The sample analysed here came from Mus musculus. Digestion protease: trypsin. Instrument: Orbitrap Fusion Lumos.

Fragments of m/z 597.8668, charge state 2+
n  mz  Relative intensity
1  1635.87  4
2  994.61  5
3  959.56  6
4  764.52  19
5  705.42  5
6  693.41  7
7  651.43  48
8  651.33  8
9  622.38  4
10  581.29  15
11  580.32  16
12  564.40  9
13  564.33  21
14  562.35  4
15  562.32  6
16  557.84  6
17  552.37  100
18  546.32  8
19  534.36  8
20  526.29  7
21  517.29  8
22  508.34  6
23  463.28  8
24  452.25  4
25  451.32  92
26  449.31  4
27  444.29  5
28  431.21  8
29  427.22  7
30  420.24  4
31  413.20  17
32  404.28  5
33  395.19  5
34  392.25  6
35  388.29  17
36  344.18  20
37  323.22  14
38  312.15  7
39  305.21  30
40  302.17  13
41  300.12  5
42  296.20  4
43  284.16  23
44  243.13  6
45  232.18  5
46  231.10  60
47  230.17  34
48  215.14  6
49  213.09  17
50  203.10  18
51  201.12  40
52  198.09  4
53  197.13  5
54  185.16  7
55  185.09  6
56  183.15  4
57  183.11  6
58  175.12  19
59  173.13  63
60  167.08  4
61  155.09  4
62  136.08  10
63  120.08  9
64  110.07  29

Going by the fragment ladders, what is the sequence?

The precursor sits at m/z 597.8668 with charge 2+, so the neutral mass is 1193.719 Da.

y series | from C-terminus | start H2O + H+ (19.018):
y1 451.32: +432.30 = K(+304.21)
y2 552.37: +101.05 = T
y3 651.43: +99.06 = V
y4 764.52: +113.09 = L/I
y6 994.61: +230.09 = a gap consistent with E + T, or M + V
From the end of the y ladder to the whole peptide (MH+): 200.12 = a gap consistent with L/I + S, or T + V

b series, N-terminal residue first, counted from a proton (1.007):
b2 201.12: +200.11 = a gap consistent with L/I + S, or T + V
b3 302.17: +101.05 = T
b4 431.21: +129.04 = E

Combined: <gap 200.11>TELVTK(tmtpro). These steps give only the mass of each gap. Read L as L or I.

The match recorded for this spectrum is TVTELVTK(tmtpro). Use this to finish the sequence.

200.11 Da is TV, whose residues add up to 200.116.
Its calculated mass is 1193.719 Da, and the precursor gives 1193.719.

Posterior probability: 99%
Peak assignments:
* 451.32 = y1 +K(tmtpro)
* 552.37 = y2 +T
* 651.43 = y3 +V
* 764.52 = y4 +L
* 994.61 = y6 +TE
* 201.12 = b2 +TV
* 302.17 = b3 +T
* 431.21 = b4 +E
* 534.36 = y2-H2O
* 183.11 = b2-H2O
* 284.16 = b3-H2O
* 413.20 = b4-H2O
* 526.29 = b5-H2O
* 173.13 = a2
* 203.10 = internal TE-CO
* 213.09 = internal TE-H2O
* 215.14 = internal EL-CO
* 231.10 = internal TE
* 243.13 = internal EL
* 344.18 = internal TEL
* 305.21 = whole tag